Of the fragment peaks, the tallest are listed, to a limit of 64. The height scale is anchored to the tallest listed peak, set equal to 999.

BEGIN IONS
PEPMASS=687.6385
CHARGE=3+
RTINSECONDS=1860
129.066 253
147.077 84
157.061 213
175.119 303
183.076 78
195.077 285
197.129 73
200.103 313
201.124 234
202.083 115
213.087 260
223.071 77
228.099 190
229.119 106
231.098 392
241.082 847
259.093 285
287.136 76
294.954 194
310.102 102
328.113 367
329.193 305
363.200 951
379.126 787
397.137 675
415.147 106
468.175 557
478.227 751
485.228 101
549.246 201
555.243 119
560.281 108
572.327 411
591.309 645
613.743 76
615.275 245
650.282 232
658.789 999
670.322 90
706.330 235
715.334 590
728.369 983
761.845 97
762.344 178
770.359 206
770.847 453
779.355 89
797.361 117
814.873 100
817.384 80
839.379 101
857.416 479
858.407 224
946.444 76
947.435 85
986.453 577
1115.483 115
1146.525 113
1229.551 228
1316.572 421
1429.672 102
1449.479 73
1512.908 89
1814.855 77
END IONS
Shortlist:
#1 EESSAQLSNEEEHLDSTR [almost certain, 99%]
Precursor mass error: +0.3 ppm
Intensity explained: 66%
Residues the ladder does not order: S16-T17
Peak assignments: 175.119 (y1); 363.200 (y3); 478.227 (y4); 591.309 (y5); 728.369 (y6); 857.416 (y7); 986.453 (y8); 1115.483 (y9); 1229.551 (y10); 615.275 (y10++); 1316.572 (y11); 658.789 (y11++); 1429.672 (y12); 715.334 (y12++); 779.355 (y13++); 814.873 (y14++); 858.407 (y15++); 259.093 (b2); 549.246 (y9-H2O++); 650.282 (y11-NH3++); 706.330 (y12-H2O++); 770.359 (y13-H2O++); 770.847 (y13-NH3++); 241.082 (b2-H2O); 328.113 (b3-H2O); 415.147 (b4-H2O); 231.098 (a2); 200.103 (int. AQ); 201.124 (int. LS); 202.083 (int. SN); 229.119 (int. LD); 287.136 (int. SAQ)

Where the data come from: The biological source of the sample is Homo sapiens. The data were collected using HCD fragmentation.